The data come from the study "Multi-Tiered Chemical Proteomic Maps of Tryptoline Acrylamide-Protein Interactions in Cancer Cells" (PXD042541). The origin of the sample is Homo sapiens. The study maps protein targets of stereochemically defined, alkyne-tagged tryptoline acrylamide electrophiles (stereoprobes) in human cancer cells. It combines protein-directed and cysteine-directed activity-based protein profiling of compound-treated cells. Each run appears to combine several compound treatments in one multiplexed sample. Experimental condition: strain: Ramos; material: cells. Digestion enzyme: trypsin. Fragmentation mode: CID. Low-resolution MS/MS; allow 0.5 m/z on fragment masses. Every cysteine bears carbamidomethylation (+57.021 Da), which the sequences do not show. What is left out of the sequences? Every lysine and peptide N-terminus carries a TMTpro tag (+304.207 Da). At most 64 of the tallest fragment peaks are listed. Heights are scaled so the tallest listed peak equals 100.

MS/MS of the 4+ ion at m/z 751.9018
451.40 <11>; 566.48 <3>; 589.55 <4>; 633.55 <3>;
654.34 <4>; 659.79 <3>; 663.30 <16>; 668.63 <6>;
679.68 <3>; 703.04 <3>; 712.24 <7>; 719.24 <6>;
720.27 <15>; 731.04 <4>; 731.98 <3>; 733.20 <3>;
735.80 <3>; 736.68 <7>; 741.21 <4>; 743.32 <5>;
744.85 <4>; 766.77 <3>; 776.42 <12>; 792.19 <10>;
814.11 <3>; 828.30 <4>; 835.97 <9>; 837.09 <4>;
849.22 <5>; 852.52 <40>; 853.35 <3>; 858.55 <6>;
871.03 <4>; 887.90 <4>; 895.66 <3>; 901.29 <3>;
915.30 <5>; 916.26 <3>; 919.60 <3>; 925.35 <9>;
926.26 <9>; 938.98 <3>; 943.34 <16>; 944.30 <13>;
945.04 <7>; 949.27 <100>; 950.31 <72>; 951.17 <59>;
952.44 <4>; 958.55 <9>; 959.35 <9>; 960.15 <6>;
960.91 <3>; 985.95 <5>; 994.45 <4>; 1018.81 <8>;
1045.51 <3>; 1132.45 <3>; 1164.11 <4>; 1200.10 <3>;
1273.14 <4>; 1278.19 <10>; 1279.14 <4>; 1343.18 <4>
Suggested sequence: RPPSSSSSSSASSYTGRPIELDK, probability 99%
Modified residues: only the fixed ones; Calculated monoisotopic mass: 3003.5758 Da; Bond coverage: 6 of 22; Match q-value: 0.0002; From protein: Serine/threonine-protein kinase D2 (PRKD2, Q9BZL6); Location: 233-255; Organism: Homo sapiens
Identified fragments:
451.40,y1
566.48,y2
663.30,b17(3+)
720.27,y18-18(3+)
776.42,b20(3+)
792.19,y11(2+)
852.52,b22(3+)
871.03,y13(2+)
949.27,y15-18(2+)
1018.81,y6